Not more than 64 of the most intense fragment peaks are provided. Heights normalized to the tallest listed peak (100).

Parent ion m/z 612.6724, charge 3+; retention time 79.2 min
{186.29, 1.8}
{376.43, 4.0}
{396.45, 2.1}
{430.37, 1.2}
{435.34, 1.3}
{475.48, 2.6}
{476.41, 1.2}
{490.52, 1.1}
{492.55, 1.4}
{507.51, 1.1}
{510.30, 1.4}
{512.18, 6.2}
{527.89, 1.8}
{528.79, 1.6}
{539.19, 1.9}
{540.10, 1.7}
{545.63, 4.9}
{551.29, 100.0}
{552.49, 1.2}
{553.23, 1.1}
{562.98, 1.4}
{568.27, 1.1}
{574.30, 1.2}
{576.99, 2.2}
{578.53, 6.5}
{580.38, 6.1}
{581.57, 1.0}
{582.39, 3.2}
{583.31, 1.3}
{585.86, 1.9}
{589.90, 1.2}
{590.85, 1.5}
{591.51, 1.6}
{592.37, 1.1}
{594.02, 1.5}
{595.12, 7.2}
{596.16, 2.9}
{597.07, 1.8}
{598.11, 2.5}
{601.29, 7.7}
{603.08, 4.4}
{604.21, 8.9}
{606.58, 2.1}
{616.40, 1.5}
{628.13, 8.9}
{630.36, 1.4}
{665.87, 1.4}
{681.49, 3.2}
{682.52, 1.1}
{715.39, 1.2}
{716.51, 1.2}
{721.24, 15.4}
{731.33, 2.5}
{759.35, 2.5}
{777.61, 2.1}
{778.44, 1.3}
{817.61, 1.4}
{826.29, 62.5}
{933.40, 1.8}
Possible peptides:
* GQPIWVTANHQEVK[TMT6plex] [99%]
PTMs: a TMT 6/10/11-plex tag on K14; Monoisotopic mass: 1834.9893 Da; Share of listed intensity explained: 65%; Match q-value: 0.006; Neutral mass: 1834.995 Da; Residues whose order the peaks leave open: G1-Q2, T7-E12
Ion assignments: 551.29 y12^3, 826.29 y12^2, 721.24 y10^2, 628.13 y9^2, 578.53 y8^2, 376.43 y1, 582.39 b5, 475.48 y2, 396.45 b4, 777.61 y11^2, 583.31 b5 isotope

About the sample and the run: The sample material stems from Mus musculus. The sample: strain: C2C12; material: myoblast cells; treatment: APEX-galectin-1 proximity labeling; extract: streptavidin enrichment of biotinylated proteins. The protein sample was treated with trypsin for digestion. Run on Orbitrap Fusion, fragmented with CID. Low-resolution MS/MS; allow 0.5 m/z on fragment masses.